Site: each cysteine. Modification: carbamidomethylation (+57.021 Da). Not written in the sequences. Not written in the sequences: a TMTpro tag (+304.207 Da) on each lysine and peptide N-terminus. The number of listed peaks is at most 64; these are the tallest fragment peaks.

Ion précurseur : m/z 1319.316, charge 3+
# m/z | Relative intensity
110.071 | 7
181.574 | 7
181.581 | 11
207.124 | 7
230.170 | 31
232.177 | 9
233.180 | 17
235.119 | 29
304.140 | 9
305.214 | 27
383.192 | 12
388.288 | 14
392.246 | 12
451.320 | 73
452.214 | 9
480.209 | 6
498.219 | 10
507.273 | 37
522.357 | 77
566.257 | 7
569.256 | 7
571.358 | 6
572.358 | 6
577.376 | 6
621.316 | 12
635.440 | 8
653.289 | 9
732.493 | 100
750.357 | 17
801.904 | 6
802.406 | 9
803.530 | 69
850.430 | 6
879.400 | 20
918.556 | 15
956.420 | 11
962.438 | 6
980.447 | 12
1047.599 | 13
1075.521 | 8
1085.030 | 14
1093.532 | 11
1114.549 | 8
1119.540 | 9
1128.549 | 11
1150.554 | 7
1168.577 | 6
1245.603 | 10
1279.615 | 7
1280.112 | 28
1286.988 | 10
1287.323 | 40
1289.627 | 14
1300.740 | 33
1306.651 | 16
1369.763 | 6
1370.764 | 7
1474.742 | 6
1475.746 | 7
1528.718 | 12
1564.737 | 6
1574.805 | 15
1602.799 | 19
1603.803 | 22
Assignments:
mz,ion
451.320,y1 +K
522.357,y2 +A
635.440,y3 +I
732.493,y4 +P
803.530,y5 +A
918.556,y6 +D
1047.599,y7 +E
1300.740,y10 +PGV
1603.803,y28²⁺
392.246,b1 +S
507.273,b2 +D
621.316,b3 +N
750.357,b4 +E
879.400,b5 +E
980.447,b6 +T
1093.532,b7 +L
1150.554,b8 +G
1306.651,b9 +R
1474.742,b11 +PA
1602.799,b12 +Q
801.904,b12²⁺
850.430,b13²⁺ +P
1369.763,y11-H3PO4
962.438,b6-H2O
1075.521,b7-H2O
1289.627,b9-NH3
1119.540,b19-NH3²⁺
1279.615,b22-H3PO4²⁺
1574.805,a12
207.124,internal-PH-CO
235.119,internal-PH
383.192,internal-PGVE
498.219,internal-PGVED
566.257,internal-PPNAGE
569.256,internal-PGVEDA
110.071,imm(H)
305.214,cleaved tag
802.406,b12²⁺ M+1
1370.764,y11-H3PO4 M+1
1475.746,b11 M+1
Top hit: SDNEETLGRPAQPPNAGESPHS[+79.9663]PGVEDAPIAK - likely; SDNEETLGRPAQPPNAGES[+79.9663]PHSPGVEDAPIAK - unlikely
Protein match: LIM domain and actin-binding protein 1 (Lima1, Q9ERG0)
Protein's organism: Mus musculus

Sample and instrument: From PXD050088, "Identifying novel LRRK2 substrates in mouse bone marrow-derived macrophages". The sample originates from Mus musculus. Proteolysis: trypsin. The mass spectrometer used was Orbitrap Eclipse, with HCD as the fragmentation method.